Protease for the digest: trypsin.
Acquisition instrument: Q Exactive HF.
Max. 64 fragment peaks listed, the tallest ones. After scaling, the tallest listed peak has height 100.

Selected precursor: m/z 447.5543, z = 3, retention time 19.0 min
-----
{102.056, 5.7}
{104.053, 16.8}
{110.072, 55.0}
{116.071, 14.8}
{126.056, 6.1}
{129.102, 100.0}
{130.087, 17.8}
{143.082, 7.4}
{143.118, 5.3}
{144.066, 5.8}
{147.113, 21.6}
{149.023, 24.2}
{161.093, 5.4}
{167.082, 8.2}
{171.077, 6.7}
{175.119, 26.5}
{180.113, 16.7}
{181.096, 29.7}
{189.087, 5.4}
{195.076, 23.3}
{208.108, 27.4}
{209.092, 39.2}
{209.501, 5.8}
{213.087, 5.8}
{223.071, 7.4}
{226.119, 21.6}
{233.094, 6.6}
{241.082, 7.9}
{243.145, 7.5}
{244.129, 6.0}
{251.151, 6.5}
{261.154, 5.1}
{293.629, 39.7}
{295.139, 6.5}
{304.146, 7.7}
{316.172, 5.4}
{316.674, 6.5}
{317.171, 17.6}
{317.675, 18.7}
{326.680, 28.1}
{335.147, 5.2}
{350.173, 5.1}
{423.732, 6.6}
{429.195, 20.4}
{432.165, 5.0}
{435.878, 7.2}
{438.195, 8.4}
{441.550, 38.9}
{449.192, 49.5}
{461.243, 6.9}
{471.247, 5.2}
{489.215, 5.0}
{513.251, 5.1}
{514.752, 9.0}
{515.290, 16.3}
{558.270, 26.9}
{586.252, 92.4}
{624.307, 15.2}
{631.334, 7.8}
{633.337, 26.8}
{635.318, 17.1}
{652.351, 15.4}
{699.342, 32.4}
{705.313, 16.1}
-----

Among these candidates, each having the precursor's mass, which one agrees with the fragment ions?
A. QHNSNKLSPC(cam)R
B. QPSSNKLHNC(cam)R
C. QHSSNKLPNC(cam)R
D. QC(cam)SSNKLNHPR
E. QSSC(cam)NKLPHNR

Select B (QPSSNKLHNC(cam)R).

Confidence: very high, 99%
Assignments:
110.072,immonium H
175.119,y1
208.108,b2-H2O
209.092,b2-NH3
226.119,b2
243.145,NK internal
251.151,LH internal
293.629,y4 2+
295.139,b3-H2O
335.147,y2
350.173,y5 2+
432.165,y3-NH3
441.550,parent-H2O 3+
449.192,y3
471.247,y7 2+
514.752,y8 2+
558.270,y9 2+
586.252,y4
624.307,b6-H2O
699.342,y5